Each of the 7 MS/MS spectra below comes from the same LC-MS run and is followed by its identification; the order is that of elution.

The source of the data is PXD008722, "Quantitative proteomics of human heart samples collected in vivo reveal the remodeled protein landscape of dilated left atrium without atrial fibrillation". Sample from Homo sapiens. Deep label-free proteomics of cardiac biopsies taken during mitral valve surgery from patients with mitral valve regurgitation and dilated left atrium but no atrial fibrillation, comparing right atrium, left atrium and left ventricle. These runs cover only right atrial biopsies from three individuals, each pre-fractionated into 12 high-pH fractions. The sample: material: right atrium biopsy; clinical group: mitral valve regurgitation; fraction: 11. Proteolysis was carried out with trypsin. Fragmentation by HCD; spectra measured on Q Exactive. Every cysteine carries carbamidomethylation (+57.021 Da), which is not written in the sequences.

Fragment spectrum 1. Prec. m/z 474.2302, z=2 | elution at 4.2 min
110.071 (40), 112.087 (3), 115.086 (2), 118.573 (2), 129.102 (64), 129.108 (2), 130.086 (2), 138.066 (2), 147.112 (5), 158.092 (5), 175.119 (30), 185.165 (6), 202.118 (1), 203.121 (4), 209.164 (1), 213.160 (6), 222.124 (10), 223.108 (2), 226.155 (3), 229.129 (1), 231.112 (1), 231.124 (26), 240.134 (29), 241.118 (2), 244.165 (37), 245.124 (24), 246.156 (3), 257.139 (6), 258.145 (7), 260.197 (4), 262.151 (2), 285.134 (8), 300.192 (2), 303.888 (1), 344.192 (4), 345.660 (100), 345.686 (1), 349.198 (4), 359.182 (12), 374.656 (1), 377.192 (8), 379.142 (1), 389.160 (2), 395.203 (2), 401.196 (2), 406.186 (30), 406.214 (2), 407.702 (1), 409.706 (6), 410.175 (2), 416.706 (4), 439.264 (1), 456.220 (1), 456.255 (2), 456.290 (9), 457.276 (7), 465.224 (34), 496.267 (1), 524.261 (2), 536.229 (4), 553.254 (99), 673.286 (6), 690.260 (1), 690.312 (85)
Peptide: EKHFCAR
Probability correct: 99%
Other contenders: nothing close
Monoisotopic mass: 946.4443 Da
Cleavages seen: 6 of 6
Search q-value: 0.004
Residues the ladder does not order: none
Annotated peaks: 110.071 is imm(H) | 112.087 is imm(R-NH3) | 158.092 is y1-NH3 | 175.119 is y1 | 229.129 is y2-NH3 | 240.134 is b2-H2O | 241.118 is b2-NH3 | 246.156 is y2 | 257.139 is int(HF-CO) | 258.145 is b2 | 285.134 is int(HF) | 345.660 is y5 2+ | 377.192 is b3-H2O | 379.142 is int(FCA) | 389.160 is y3-NH3 | 395.203 is b3 | 401.196 is y6-NH3 2+ | 406.186 is y3 | 409.706 is y6 2+ | 465.224 is parent-H2O 2+ | 524.261 is b4-H2O | 536.229 is y4-NH3 | 553.254 is y4 | 673.286 is y5-NH3 | 690.312 is y5

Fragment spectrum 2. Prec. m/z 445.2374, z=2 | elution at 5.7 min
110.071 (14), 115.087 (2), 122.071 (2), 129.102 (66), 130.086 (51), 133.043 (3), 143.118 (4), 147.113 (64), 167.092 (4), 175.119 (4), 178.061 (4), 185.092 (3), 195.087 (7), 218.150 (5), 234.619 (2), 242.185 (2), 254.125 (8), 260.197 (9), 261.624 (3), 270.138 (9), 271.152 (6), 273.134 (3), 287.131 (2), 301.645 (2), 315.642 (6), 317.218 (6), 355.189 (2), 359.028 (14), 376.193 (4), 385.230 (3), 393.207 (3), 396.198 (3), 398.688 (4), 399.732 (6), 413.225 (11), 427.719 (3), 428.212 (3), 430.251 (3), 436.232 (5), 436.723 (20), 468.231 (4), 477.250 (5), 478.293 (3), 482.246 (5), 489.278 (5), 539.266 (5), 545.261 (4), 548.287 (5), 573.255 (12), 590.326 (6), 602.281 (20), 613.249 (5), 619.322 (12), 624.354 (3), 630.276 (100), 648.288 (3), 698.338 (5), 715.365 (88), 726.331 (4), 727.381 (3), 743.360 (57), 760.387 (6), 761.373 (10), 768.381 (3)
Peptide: NRAACGLK
Probability correct: 99%
Other contenders: nothing close
Monoisotopic mass: 888.4600 Da
Cleavages seen: 6 of 7
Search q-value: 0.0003
Residues the ladder does not order: N1-R2
Annotated peaks: 129.102 is y1-H2O | 130.086 is y1-NH3 | 133.043 is imm(C(cam)) | 147.113 is y1 | 242.185 is y2-H2O | 254.125 is b2-NH3 | 260.197 is y2 | 271.152 is b2 | 287.131 is b5 2+ | 315.642 is b6 2+ | 317.218 is y3 | 385.230 is a4 | 396.198 is b4-NH3 | 413.225 is b4 | 436.232 is parent-H2O 2+ | 436.723 is parent-NH3 2+ | 477.250 is y4 | 545.261 is a5 | 548.287 is y5 | 573.255 is b5 | 602.281 is a6 | 613.249 is b6-NH3 | 619.322 is y6 | 630.276 is b6 | 715.365 is a7 | 726.331 is b7-NH3 | 743.360 is b7

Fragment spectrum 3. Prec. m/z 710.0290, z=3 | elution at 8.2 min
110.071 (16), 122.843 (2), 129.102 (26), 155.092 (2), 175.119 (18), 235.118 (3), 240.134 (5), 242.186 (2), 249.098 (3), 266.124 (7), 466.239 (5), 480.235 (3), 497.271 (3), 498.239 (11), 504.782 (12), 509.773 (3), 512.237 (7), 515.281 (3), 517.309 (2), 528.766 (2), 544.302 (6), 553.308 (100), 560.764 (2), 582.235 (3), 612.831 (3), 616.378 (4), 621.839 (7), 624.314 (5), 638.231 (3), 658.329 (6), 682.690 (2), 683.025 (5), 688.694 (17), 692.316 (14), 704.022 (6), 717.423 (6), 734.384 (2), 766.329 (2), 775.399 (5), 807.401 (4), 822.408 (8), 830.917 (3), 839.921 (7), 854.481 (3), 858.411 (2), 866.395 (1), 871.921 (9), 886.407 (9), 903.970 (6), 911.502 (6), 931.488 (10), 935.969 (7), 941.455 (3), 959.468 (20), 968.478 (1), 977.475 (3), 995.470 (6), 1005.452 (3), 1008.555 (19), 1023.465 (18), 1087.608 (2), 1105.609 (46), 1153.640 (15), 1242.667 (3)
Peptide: GSIKEM(+15.99)SHHPPGHTVVKDR
Probability correct: 99%
Other contenders: nothing close
Monoisotopic mass: 2127.0644 Da
Cleavages seen: 12 of 18
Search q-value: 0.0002
Residues the ladder does not order: G1-I3, M6-H8, V16-D18
Annotated peaks: 110.071 is imm(H) | 175.119 is y1 | 235.118 is int(HP) | 240.134 is b3-H2O | 242.186 is int(IK) | 497.271 is b5-H2O | 504.782 is y9 2+ | 512.237 is b9 2+ | 515.281 is b5 | 517.309 is y4 | 544.302 is y10-H2O 2+ | 553.308 is y10 2+ | 560.764 is b10 2+ | 612.831 is y11-H2O 2+ | 616.378 is y5 | 621.839 is y11 2+ | 624.314 is y16 3+ | 688.694 is parent-CH4SO 3+ | 704.022 is parent-H2O 3+ | 717.423 is y6 | 775.399 is y14-CH4SO 2+ | 807.401 is y14 2+ | 822.408 is b8-CH4SO | 839.921 is y15-CH4SO 2+ | 854.481 is y7 | 858.411 is a8 | 871.921 is y15 2+ | 886.407 is b8 | 903.970 is y16-CH4SO 2+ | 911.502 is y8 | 935.969 is y16 2+ | 959.468 is b9-CH4SO | 968.478 is b18-H2O 2+ | 977.475 is b18 2+ | 995.470 is a9 | 1005.452 is b9-H2O | 1008.555 is y9 | 1023.465 is b9 | 1087.608 is y10-H2O | 1105.609 is y10 | 1242.667 is y11

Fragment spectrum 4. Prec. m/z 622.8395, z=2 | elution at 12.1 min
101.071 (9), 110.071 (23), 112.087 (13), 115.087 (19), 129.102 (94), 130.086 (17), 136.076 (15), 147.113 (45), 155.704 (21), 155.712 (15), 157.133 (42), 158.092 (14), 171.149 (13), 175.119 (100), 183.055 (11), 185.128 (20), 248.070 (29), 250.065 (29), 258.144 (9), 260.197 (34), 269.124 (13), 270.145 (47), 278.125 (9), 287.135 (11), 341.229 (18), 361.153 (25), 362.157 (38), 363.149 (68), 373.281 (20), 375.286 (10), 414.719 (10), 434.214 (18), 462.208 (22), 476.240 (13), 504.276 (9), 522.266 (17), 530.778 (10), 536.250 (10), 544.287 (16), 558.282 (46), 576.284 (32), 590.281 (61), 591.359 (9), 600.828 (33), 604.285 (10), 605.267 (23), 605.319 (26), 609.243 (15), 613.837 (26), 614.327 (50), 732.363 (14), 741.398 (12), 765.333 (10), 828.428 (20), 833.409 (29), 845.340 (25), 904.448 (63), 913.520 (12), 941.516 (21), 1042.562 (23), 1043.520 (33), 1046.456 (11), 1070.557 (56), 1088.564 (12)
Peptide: ALRATNNSLER
Probability correct: 99%
Other contenders: nothing close
Monoisotopic mass: 1243.6633 Da
Cleavages seen: 8 of 10
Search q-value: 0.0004
Residues the ladder does not order: A1-L2
Annotated peaks: 112.087 is imm(R-NH3) | 157.133 is a2 | 158.092 is y1-NH3 | 175.119 is y1 | 185.128 is b2 | 287.135 is y2-NH3 | 341.229 is b3 | 414.719 is b8 2+ | 504.276 is y4 | 522.266 is y9-NH3 2+ | 530.778 is y9 2+ | 613.837 is parent-H2O 2+ | 614.327 is parent-NH3 2+ | 732.363 is y6 | 741.398 is b7 | 828.428 is b8 | 833.409 is y7 | 904.448 is y8 | 913.520 is a9 | 941.516 is b9 | 1042.562 is a10 | 1043.520 is y9-NH3 | 1070.557 is b10

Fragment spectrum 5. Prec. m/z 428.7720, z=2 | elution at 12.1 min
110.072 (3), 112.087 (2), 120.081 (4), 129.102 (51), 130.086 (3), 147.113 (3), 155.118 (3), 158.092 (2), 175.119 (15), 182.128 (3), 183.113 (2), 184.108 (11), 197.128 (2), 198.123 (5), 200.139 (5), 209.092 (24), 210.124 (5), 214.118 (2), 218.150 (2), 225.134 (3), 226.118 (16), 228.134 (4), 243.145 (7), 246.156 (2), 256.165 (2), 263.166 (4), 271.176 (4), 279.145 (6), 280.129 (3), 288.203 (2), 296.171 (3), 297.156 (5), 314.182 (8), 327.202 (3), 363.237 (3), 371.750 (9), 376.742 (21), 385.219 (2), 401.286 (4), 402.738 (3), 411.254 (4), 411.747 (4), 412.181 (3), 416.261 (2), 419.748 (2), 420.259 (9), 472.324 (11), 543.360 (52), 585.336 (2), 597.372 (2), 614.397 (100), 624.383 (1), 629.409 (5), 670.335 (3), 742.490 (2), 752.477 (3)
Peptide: NKAAALLR
Probability correct: 99%
Other contenders: nothing close
Monoisotopic mass: 855.5290 Da
Cleavages seen: 7 of 7
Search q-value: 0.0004
Residues the ladder does not order: none
Annotated peaks: 112.087 is imm(R-NH3) | 158.092 is y1-NH3 | 175.119 is y1 | 184.108 is b4-H2O 2+ | 200.139 is int(KA) | 214.118 is int(AAA) | 225.134 is b2-H2O | 226.118 is b2-NH3 | 243.145 is b2 | 256.165 is int(AAL) | 271.176 is y2-NH3 | 288.203 is y2 | 296.171 is b3-H2O | 297.156 is b3-NH3 | 314.182 is b3 | 327.202 is int(AAAL) | 363.237 is y7-NH3 2+ | 371.750 is y7 2+ | 385.219 is b4 | 401.286 is y3 | 420.259 is parent-NH3 2+ | 472.324 is y4 | 543.360 is y5 | 597.372 is y6-NH3 | 614.397 is y6 | 742.490 is y7

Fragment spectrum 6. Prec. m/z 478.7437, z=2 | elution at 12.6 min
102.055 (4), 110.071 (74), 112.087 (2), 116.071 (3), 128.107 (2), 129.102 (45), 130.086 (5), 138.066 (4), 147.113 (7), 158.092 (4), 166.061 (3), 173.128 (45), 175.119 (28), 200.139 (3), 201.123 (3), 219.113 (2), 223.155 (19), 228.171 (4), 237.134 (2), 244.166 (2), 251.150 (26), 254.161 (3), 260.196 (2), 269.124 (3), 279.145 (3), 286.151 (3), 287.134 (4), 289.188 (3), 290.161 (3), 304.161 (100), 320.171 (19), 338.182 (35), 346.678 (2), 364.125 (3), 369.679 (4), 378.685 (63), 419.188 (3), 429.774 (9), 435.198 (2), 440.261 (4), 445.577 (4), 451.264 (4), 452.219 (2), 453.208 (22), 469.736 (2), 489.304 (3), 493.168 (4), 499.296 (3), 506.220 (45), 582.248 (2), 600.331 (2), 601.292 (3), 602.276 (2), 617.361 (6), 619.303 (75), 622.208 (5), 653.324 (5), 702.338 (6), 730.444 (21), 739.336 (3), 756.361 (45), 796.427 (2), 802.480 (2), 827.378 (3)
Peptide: SIHLSDER
Probability correct: 99%
Other contenders: nothing close
Monoisotopic mass: 955.4723 Da
Cleavages seen: 6 of 7
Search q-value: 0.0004
Residues the ladder does not order: S1-I2
Annotated peaks: 102.055 is imm(E) | 110.071 is imm(H) | 112.087 is imm(R-NH3) | 158.092 is y1-NH3 | 173.128 is a2 | 175.119 is y1 | 201.123 is b2 | 223.155 is int(IH-CO) | 251.150 is int(IH) | 286.151 is y2-H2O | 287.134 is y2-NH3 | 304.161 is y2 | 320.171 is b3-H2O | 338.182 is b3 | 369.679 is y6-H2O 2+ | 378.685 is y6 2+ | 419.188 is y3 | 451.264 is b4 | 453.208 is int(HLSD) | 469.736 is parent-H2O 2+ | 506.220 is y4 | 601.292 is y5-H2O | 602.276 is y5-NH3 | 619.303 is y5 | 653.324 is b6 | 739.336 is y6-NH3 | 756.361 is y6
Apparently also in the isolation window: VKIQTVAAK (2+), giving 147.113 is y1 | 228.171 is b2 | 289.188 is y3 | 489.304 is y5 | 617.361 is y6 | 730.444 is y7

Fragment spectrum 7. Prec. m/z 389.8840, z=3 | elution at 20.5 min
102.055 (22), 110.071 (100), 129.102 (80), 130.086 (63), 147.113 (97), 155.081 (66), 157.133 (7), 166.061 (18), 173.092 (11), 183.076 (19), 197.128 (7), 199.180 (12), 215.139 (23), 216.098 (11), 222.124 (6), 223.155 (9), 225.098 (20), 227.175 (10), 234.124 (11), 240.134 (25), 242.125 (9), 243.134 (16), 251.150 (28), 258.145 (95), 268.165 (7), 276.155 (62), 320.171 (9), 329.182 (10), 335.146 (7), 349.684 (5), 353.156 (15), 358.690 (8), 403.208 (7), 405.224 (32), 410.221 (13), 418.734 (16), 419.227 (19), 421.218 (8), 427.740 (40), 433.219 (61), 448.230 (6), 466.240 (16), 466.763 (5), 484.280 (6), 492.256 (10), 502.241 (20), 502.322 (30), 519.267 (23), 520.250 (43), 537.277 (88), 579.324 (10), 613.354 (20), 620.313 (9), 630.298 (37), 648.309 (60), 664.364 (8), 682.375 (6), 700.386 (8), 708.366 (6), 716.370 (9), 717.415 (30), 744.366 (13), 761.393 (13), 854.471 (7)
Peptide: EAIHSQLLEK
Probability correct: 99%
Other contenders: nothing close
Monoisotopic mass: 1166.6295 Da
Cleavages seen: 6 of 9
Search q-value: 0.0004
Residues the ladder does not order: E1-A2, S5-Q6
Annotated peaks: 102.055 is a1 | 110.071 is imm(H) | 129.102 is y1-H2O | 130.086 is y1-NH3 | 147.113 is y1 | 173.092 is a2 | 183.076 is b2-H2O | 199.180 is int(LL-CO) | 215.139 is int(LE-CO) | 216.098 is int(SQ) | 223.155 is int(IH-CO) | 225.098 is int(HS) | 227.175 is int(LL) | 243.134 is int(LE) | 251.150 is int(IH) | 258.145 is y2-H2O | 276.155 is y2 | 329.182 is int(SQL) | 335.146 is int(HSQ-H2O) | 353.156 is int(HSQ) | 418.734 is y7-H2O 2+ | 419.227 is y7-NH3 2+ | 427.740 is y7 2+ | 433.219 is b4-H2O | 466.240 is int(IHSQ) | 484.280 is y8 2+ | 502.322 is y4 | 520.250 is b5-H2O | 613.354 is y5-NH3 | 648.309 is b6-H2O | 700.386 is y6-NH3 | 717.415 is y6 | 761.393 is b7-H2O | 854.471 is y7